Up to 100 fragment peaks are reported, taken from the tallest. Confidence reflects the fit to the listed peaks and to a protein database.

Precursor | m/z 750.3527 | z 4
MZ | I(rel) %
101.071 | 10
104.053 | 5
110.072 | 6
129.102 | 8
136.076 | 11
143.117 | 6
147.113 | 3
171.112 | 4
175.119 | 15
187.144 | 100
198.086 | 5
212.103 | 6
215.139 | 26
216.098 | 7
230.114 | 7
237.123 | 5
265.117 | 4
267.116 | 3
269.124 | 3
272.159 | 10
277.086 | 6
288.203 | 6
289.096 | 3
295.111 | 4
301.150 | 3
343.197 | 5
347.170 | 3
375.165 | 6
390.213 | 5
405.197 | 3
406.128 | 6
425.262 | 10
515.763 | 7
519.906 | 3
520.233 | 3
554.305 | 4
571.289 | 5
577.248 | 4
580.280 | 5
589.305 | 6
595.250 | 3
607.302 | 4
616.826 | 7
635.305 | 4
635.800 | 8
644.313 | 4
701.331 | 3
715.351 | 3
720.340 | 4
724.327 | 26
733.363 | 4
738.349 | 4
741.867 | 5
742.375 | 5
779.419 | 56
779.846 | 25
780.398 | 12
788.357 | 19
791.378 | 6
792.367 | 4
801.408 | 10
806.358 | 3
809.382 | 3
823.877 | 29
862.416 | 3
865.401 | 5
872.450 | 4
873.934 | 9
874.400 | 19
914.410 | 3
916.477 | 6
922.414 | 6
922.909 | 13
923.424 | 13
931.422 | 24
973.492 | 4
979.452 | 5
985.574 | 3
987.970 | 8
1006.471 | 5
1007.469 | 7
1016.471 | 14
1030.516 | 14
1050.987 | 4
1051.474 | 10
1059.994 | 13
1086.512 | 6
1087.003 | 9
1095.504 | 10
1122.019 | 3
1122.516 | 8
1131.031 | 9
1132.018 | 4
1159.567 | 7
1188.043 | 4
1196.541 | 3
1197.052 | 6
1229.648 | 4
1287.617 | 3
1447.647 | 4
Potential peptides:
1. TIGATYMAASGLNTAQC[Carbamidomethyl]QEGGHPQEHLR: very strong
Modified residues: carbamidomethylation on C17
Elemental formula: C124H196N40O43S2
Calculated monoisotopic mass: 2997.3821 Da
Precursor mass error: -0.1 ppm
Cleavages seen: 24 of 27
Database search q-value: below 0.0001
From protein: Adenylate cyclase type 9 (Adcy9, P51830)
Position in protein: 1109-1136
Protein's organism: Mus musculus
Residues whose order the peaks leave open: T1-I2, T5-Y6, P23-Q24
Fragment assignments: Imm-Q 101.071, Imm-M 104.053, Imm-H 110.072, Imm-Y 136.076, int(IG-28) 143.117, int(IG) 171.112, y1 175.119, a2 187.144, int(NT-18) 198.086, int(GAT-18) 212.103, b2 215.139, int(NT) 216.098, int(GAT) 230.114, int(TY-28) 237.123, int(TY) 265.117, int(YM-28) 267.116, b3 272.159, y2 288.203, int(QC[Carbamidomethyl]) 289.096, int(YM) 295.111, int(TAQ) 301.150, b4 343.197, y6^2 390.213, y3 425.262, y9^2 515.763, y4 554.305, y10^2 580.280, b6-18 589.305, b6 607.302, y11-18^2 635.305, y11-17^2 635.800, y11^2 644.313, b7-18 720.340, y12^2 724.327, b7 738.349, y6 779.419, y13-17^2 779.846, y13^2 788.357, b8-18 791.378, b8 809.382, y14^2 823.877, b9-18 862.416, y15-18^2 865.401, y15^2 874.400, y7 916.477, y16-18^2 922.414, y16-17^2 922.909, y16^2 931.422, y8 973.492, y17-17^2 979.452, y17^2 987.970, b11-18 1006.471, y18-18^2 1007.469, y18^2 1016.471, y9 1030.516, y19-18^2 1050.987, y19-17^2 1051.474, y19^2 1059.994, y20-18^2 1086.512, y20-17^2 1087.003, y20^2 1095.504, y21-18^2 1122.019, y21-17^2 1122.516, y21^2 1131.031, y10 1159.567, y22-17^2 1188.043, y22^2 1196.541, y22^2 isotope 1197.052, y11 1287.617, y12 1447.647

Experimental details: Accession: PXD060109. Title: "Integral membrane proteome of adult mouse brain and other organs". Taxon: Mus musculus. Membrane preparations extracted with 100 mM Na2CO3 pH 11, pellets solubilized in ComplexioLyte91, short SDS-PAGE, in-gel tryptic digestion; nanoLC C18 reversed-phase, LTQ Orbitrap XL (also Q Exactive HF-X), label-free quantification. Conditions of this sample: genotype: wild type; material: forebrain; extract: integral membrane fraction (carbonate-extracted); time: adult. The proteins underwent trypsin digestion.